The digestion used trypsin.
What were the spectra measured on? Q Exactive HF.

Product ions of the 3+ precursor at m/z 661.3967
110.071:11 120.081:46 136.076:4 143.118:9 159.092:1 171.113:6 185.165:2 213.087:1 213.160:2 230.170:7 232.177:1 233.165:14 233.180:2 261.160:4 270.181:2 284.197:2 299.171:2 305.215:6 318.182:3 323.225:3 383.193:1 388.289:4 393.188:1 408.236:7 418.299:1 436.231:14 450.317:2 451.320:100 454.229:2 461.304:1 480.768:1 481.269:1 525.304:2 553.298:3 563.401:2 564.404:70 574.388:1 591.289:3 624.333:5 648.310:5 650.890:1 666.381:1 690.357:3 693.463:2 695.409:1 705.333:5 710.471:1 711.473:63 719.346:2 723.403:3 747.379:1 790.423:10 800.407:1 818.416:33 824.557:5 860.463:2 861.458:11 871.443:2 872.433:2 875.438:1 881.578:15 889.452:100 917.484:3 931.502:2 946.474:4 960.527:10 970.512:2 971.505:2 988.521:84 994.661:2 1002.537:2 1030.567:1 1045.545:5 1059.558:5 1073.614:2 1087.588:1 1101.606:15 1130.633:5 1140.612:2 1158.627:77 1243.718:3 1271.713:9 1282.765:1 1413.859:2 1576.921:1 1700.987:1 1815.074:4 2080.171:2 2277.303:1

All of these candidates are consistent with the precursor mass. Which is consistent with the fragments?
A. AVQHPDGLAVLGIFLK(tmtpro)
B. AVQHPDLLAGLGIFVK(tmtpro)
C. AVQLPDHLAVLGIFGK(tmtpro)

A (AVQHPDGLAVLGIFLK(tmtpro)). Looking at matched b and y ions, we get 17 for A, 6 for B and 4 for C.

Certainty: 99%
Assignments:
| m/z | ion |
|---|---|
| 110.071 | immonium H |
| 120.081 | immonium F |
| 143.118 | a2 |
| 171.113 | b2 |
| 185.165 | internal-VL-CO |
| 213.087 | internal-PD |
| 213.160 | internal-VL |
| 233.165 | internal-IF-CO |
| 261.160 | internal-IF |
| 270.181 | internal-VLG |
| 284.197 | internal-LAV |
| 299.171 | b3 |
| 305.215 | intact tag |
| 318.182 | internal-GIF |
| 383.193 | internal-PDGL |
| 408.236 | a4 |
| 436.231 | b4 |
| 451.320 | y1 |
| 454.229 | internal-PDGLA |
| 553.298 | internal-PDGLAV |
| 564.404 | y2 |
| 648.310 | b6 |
| 693.463 | y3-H2O |
| 705.333 | b7 |
| 711.473 | y3 |
| 790.423 | a8 |
| 800.407 | b8-H2O |
| 818.416 | b8 |
| 824.557 | y4 |
| 861.458 | a9 |
| 871.443 | b9-H2O |
| 872.433 | b9-NH3 |
| 881.578 | y5 |
| 889.452 | b9 |
| 960.527 | a10 |
| 970.512 | b10-H2O |
| 988.521 | b10 |
| 994.661 | y6 |
| 1073.614 | a11 |
| 1101.606 | b11 |
| 1130.633 | a12 |
| 1140.612 | b12-H2O |
| 1158.627 | b12 |
| 1243.718 | a13 |
| 1271.713 | b13 |